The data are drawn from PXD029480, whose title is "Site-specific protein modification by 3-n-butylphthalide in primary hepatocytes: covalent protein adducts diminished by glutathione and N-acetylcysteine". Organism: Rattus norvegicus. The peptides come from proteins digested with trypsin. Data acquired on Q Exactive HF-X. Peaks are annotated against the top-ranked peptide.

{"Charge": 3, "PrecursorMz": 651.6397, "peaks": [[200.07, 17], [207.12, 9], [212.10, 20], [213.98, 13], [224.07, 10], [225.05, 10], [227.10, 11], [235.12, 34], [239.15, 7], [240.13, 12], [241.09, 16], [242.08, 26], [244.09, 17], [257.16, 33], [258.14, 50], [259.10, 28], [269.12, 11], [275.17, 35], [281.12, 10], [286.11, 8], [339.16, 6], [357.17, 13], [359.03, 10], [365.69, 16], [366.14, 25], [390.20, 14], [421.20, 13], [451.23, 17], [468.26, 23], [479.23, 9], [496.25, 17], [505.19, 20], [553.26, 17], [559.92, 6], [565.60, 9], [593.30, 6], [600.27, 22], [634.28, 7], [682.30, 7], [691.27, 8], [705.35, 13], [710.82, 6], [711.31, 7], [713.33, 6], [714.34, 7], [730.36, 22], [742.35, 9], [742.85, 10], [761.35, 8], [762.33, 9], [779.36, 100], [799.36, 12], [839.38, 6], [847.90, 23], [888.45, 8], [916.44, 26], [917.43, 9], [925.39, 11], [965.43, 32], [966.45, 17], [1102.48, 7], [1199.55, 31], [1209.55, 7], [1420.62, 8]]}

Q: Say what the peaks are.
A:
- y2, 275.17
- y3, 390.20
- y4, 553.26
- y5, 682.30
- y6, 779.36
- y7, 965.43
- y8, 1102.48
- y9, 1199.55
- y9^2, 600.27
- y13^2, 742.35
- y14^2, 799.36
- y15^2, 847.90
- y15^3, 565.60
- b3, 259.10
- y2-H2O, 257.16
- y2-NH3, 258.14
- y6-H2O, 761.35
- y6-NH3, 762.33
- y15-NH3^2, 839.38
- b3-H2O, 241.09
- b3-NH3, 242.08
- int(PN), 212.10
- int(PE), 227.10
- int(PH), 235.12
- int(DQ), 244.09
- int(PNGGGL), 496.25
- int(PEYD), 505.19
- y13^2 M+1, 742.85

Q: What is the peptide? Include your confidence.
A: {"NGSPNGGGLPHWPEYDQK": "highly likely, 90%"}